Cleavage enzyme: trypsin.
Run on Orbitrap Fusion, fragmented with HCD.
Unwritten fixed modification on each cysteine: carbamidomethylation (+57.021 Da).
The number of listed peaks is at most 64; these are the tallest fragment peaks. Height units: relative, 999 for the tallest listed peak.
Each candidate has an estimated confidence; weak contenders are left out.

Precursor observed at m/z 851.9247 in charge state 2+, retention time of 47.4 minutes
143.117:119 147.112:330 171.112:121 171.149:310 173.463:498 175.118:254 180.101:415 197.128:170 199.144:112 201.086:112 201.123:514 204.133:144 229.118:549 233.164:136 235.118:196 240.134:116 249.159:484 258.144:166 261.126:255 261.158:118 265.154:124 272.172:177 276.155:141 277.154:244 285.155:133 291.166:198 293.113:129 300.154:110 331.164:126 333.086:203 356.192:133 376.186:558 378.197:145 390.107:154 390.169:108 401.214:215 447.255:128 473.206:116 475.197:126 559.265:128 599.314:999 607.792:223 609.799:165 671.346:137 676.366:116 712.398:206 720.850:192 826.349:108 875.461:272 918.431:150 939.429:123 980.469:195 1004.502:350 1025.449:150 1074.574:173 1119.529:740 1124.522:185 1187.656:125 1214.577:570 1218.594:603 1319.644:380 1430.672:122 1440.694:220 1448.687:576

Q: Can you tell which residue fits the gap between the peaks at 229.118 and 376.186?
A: The match is phenylalanine (F): gap 147.068, residue mass 147.068.

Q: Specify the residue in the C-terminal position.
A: Lysine, symbol K.

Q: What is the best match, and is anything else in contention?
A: DIFLPHNGDAYALEK (confident)

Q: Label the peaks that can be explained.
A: 1214.577 -> y11, 376.186 -> b3, 229.118 -> b2, 201.123 -> a2, 147.112 -> y1, 607.792 -> y11^2, 980.469 -> y9, 258.144 -> y2-H2O, 276.155 -> y2, 559.265 -> y10^2, 676.366 -> y6-H2O

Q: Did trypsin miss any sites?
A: Zero missed sites.

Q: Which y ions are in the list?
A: y1, y2, y9, y10 and y11.

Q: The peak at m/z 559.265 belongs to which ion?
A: Assignment for m/z 559.265: y10^2, i.e. the last 10 residues (HNGDAYALEK), charge 2+.